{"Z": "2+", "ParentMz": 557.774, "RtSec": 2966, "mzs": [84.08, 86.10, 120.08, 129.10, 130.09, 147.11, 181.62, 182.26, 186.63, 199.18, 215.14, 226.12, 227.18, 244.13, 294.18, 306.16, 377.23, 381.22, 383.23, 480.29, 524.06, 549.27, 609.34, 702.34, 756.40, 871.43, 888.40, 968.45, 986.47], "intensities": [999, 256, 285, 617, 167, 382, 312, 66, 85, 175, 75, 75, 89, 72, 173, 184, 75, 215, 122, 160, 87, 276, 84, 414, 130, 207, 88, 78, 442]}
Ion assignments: 84.08 -> Imm-K-NH3; 120.08 -> Imm-F; 129.10 -> y1-H2O; 130.09 -> y1-NH3; 147.11 -> y1; 226.12 -> b2-H2O; 244.13 -> b2; 294.18 -> y2; 381.22 -> y3; 480.29 -> y4; 549.27 -> p-NH3^2; 609.34 -> y5; 756.40 -> y6; 871.43 -> y7; 968.45 -> b8; 986.47 -> y8
Call: KDDFEVSFK [very strong, 99%]
Molecular formula: C51H75N11O17 | Calculated monoisotopic mass: 1113.5342 Da | Neutral mass: 1113.533 Da | Residues the ladder does not order: none

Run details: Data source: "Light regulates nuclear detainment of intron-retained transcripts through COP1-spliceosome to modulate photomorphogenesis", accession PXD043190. The sample was sourced from Arabidopsis thaliana. Recorded for this sample: genotype: DCS1 overexpression (YFP tag); treatment: immunoprecipitation bait DCS1 (YFP tag). Proteolysis: trypsin. Spectra were recorded on Orbitrap Fusion using HCD fragmentation.